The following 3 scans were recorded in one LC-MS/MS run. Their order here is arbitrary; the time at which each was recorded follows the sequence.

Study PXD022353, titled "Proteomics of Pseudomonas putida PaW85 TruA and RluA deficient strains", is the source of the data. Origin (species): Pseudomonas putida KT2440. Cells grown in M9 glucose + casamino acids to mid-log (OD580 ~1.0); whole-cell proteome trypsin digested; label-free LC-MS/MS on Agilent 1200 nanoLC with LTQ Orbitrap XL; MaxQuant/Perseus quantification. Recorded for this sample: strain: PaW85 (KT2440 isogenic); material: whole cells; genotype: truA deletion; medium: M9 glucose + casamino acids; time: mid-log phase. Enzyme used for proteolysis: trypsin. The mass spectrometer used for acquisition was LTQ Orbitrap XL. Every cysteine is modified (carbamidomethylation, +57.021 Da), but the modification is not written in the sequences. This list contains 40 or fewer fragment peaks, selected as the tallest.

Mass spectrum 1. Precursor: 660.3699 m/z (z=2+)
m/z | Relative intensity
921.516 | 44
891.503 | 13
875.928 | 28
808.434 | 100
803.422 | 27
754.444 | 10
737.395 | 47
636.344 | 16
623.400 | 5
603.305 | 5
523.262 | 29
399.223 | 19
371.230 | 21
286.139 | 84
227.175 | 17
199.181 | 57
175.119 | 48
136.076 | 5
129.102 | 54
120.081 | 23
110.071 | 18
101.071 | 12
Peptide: LGDLLATLGQYR (0.99)
What each peak is: {"101.071": "imm(Q)", "136.076": "imm(Y)", "175.119": "y(1)", "199.181": "LL-CO internal", "227.175": "LL internal", "286.139": "b(3)", "371.230": "a(4)", "399.223": "b(4)", "523.262": "y(4)", "636.344": "y(5)", "737.395": "y(6)", "808.434": "y(7)", "921.516": "y(8)"}
Eluted at 197.2 min

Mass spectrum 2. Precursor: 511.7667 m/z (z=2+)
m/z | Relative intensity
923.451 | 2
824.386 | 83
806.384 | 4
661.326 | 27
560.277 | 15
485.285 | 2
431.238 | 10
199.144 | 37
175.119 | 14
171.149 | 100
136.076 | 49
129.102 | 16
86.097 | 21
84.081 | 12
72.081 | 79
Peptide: VVYTENAAR (0.99)
What each peak is: {"72.081": "imm(V)", "136.076": "imm(Y)", "171.149": "a(2)", "175.119": "y(1)", "199.144": "b(2)", "431.238": "y(4)", "560.277": "y(5)", "661.326": "y(6)", "806.384": "y(7)-H2O", "824.386": "y(7)", "923.451": "y(8)"}
Eluted at 43.2 min

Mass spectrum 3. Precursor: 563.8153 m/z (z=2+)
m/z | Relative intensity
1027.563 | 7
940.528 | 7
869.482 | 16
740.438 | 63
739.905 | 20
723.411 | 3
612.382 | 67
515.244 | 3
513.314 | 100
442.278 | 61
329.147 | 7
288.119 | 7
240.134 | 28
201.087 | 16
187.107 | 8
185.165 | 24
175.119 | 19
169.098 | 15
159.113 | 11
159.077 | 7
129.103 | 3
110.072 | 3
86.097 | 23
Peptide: VSAEQVAPVAR (0.99)
What each peak is: {"159.077": "SA internal", "159.113": "a(2)", "169.098": "b(2)-H2O", "175.119": "y(1)", "187.107": "b(2)", "201.087": "AE internal", "240.134": "b(3)-H2O", "288.119": "SAE internal", "329.147": "AEQ internal", "442.278": "y(4)", "513.314": "y(5)", "515.244": "b(5)", "612.382": "y(6)", "723.411": "y(7)-NH3", "740.438": "y(7)", "869.482": "y(8)", "940.528": "y(9)", "1027.563": "y(10)"}
Eluted at 63.0 min